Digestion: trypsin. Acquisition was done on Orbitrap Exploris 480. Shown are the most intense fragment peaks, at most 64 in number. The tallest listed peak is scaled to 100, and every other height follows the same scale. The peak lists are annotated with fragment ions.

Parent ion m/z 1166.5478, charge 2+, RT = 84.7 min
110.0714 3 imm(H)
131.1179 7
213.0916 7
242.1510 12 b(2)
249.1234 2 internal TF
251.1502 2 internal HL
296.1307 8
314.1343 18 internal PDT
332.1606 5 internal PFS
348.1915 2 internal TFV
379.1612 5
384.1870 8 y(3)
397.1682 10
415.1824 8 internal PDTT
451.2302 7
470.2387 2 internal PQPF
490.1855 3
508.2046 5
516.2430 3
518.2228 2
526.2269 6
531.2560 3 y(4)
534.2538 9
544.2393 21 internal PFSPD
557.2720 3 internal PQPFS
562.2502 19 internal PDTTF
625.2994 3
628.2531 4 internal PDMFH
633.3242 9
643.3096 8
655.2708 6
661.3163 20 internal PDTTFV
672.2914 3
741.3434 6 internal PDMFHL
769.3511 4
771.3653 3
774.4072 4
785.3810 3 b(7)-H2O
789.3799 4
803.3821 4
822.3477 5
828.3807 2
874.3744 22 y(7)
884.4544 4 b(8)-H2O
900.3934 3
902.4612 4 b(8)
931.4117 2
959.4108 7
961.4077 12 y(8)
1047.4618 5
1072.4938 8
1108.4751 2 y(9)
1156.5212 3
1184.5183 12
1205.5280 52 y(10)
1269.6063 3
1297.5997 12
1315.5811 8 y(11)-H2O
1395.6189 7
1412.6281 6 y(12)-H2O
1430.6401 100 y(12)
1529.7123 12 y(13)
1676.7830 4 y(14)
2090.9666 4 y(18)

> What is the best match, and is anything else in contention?
  IQPDTTFVPQPFSPDMFHLD - confident

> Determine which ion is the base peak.
Peak m/z 1430.6401 -> y(12): the last 12 residues (PQPFSPDMFHLD), charge 1+.